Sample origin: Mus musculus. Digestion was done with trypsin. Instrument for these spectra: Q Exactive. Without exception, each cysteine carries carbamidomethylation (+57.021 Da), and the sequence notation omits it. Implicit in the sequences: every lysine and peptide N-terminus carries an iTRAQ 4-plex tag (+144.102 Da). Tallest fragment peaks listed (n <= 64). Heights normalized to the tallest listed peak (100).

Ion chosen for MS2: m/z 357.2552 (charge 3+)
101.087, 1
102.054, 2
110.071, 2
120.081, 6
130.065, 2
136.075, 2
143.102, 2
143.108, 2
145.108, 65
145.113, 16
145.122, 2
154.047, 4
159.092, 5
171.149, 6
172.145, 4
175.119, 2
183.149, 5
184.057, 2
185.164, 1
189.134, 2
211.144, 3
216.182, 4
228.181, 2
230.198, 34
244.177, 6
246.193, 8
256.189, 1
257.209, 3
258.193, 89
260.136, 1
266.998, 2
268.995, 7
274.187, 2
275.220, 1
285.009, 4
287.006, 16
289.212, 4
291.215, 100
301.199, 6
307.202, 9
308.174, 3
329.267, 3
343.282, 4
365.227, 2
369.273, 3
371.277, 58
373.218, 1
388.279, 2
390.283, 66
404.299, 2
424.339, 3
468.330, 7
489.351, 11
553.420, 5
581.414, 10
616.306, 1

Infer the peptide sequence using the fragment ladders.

Precursor neutral mass is 1068.744 Da (m/z 357.2552, charge state 3+).

The y ions, taken from the C-terminus, build up from water plus a proton (19.018):
y1 291.215: +272.197 = K(+144.10)
y2 390.283: +99.068 = V
y3 489.351: +99.068 = V
End of the y ladder to MH+: 580.40 = a gap (residues unknown)

We read the b series from the N-terminus, starting from a proton (1.007):
b1 258.193: +257.186 = L/I with the terminal +144.10
b2 371.277: +113.084 = L/I
b3 468.330: +97.053 = P
b4 581.414: +113.084 = L/I
Subtracting water and the last b ion from MH+: 470.33 = a gap (residues unknown)

Result: IIPLVVK, 1068.751 Da (calculated). The ladders do not distinguish L from I.

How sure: very likely, 90%
Ion assignments:
  291.215 y1
  390.283 y2
  489.351 y3
  258.193 b1
  371.277 b2
  468.330 b3
  581.414 b4
  274.187 y1-NH3
  230.198 a1
  343.282 a2
  553.420 a4
  183.149 internal-IP-CO
  211.144 internal-IP
  145.108 whole tag